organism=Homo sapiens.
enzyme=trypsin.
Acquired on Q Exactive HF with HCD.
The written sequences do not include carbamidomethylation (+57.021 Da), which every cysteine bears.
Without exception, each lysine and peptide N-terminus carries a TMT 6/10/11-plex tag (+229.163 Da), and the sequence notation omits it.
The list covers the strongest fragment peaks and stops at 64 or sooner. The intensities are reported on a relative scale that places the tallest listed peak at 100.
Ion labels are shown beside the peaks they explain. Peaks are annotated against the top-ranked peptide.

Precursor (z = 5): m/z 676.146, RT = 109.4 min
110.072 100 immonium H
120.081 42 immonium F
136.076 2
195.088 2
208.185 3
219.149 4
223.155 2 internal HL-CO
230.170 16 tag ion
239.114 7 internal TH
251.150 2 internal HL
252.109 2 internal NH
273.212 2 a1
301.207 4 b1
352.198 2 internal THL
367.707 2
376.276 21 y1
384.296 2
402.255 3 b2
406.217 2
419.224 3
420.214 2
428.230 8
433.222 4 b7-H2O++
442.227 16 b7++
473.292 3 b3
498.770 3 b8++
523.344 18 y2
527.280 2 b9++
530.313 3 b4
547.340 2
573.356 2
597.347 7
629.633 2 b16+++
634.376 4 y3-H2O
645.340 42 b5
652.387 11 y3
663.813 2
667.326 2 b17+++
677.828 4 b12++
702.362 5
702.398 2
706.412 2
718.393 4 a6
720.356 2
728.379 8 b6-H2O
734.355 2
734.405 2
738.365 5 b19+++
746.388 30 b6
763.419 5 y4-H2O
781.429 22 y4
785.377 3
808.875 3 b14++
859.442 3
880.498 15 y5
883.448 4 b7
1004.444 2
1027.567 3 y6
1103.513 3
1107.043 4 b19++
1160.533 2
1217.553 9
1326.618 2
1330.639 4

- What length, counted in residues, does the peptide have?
  Residues: 26.

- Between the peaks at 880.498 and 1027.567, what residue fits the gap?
  The distance between the peaks is 147.069, which fits the residue mass of phenylalanine (F), 147.068.

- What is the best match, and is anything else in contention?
  ATAGDTHLGGEDFDNRLVNHFVEEFK
How sure: confident, 99%

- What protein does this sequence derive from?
  Heat shock 70 kDa protein 1A (HSPA1A, P0DMV8), residues 221 to 246.

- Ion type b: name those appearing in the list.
  b1, b2, b3, b4, b5, b6, b7, b8, b9, b12, b14, b16, b17 and b19.

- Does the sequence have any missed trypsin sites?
  Missed cleavage count: 1; located after R16.